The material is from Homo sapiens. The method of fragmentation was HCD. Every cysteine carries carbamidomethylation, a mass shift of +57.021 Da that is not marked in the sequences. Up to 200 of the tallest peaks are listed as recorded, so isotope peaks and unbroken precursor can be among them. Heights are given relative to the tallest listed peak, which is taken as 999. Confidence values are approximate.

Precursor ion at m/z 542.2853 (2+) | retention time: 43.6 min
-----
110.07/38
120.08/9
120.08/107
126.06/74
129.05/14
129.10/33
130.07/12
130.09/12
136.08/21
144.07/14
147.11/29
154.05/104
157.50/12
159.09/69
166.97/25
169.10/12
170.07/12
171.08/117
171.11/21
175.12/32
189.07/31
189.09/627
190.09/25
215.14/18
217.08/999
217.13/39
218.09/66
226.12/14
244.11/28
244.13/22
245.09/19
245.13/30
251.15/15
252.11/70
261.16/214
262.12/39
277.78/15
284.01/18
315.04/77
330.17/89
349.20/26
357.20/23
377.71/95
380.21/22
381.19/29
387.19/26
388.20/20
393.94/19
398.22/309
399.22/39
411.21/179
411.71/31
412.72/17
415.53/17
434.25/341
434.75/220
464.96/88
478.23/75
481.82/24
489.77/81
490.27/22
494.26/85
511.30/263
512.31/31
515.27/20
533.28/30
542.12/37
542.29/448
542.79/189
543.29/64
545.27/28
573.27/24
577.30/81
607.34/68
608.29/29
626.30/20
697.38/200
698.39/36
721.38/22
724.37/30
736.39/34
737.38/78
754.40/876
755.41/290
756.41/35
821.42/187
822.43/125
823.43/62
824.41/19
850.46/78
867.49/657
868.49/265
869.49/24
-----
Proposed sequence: SELGWLHNK 0.99
Modified residues: none; Elemental formula: C49H74N14O14; Calculated mass: 1082.5509 Da; Mass error: +4.8 ppm; Matched intensity: 77%
Annotation: 217.08 b2+, 754.40 y6+, 867.49 y7+, 189.09 a2+, 542.29 p++, 434.25 y7++, 398.22 y3+, 755.41 y6+ isotope, 868.49 y7+ isotope, 511.30 y4+, 434.75 y7++ isotope, 261.16 y2+, 697.38 y5+, 542.79 p++ isotope, 377.71 y6++, 330.17 b3+, 489.77 y8-H2O++, 737.38 y6-NH3+, 850.46 y7-NH3+, 252.11 HN internal, 159.09 immonium W, 218.09 b2+ isotope, 543.29 p++ 2nd isotope, 399.22 y3+ isotope, 110.07 immonium H, 698.39 y5+ isotope, 756.41 y6+ 2nd isotope, 129.10 y1-H2O+, 512.31 y4+ isotope, 533.28 p-H2O++, 381.19 y3-NH3+, 147.11 y1+, 244.11 GW internal, 545.27 a5+, 387.19 b4+, 349.20 y5++, 190.09 a2+ isotope, 869.49 y7+ 2nd isotope, 573.27 b5+, 357.20 LGW internal, 244.13 y2-NH3+, 380.21 y3-H2O+, 490.27 y8-H2O++ isotope, 171.11 LG internal, 251.15 LH internal, 130.09 y1-NH3+